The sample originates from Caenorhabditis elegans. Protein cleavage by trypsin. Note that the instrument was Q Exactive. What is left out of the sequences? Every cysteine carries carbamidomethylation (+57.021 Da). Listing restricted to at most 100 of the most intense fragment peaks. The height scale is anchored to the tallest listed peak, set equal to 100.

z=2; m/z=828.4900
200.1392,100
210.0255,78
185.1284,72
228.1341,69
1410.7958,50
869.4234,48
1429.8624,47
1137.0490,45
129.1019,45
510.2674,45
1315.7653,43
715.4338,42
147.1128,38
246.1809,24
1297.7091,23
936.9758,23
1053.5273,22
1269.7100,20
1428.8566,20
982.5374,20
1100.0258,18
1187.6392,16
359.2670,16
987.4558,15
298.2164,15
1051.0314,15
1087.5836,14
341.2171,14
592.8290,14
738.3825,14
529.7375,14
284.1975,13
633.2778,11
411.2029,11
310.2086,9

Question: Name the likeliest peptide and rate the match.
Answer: NILGGTVFREPIIVK
Conf.: highly likely, 90%

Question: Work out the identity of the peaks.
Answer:
* 129.1019 = y1-H2O+
* 147.1128 = y1+
* 200.1392 = a2+
* 228.1341 = b2+
* 246.1809 = y2+
* 284.1975 = internal ILG
* 341.2171 = b3+
* 359.2670 = y3+
* 592.8290 = b11++
* 1087.5836 = b10+
* 1297.7091 = b12+
* 1315.7653 = y12+
* 1410.7958 = b13+
* 1428.8566 = y13+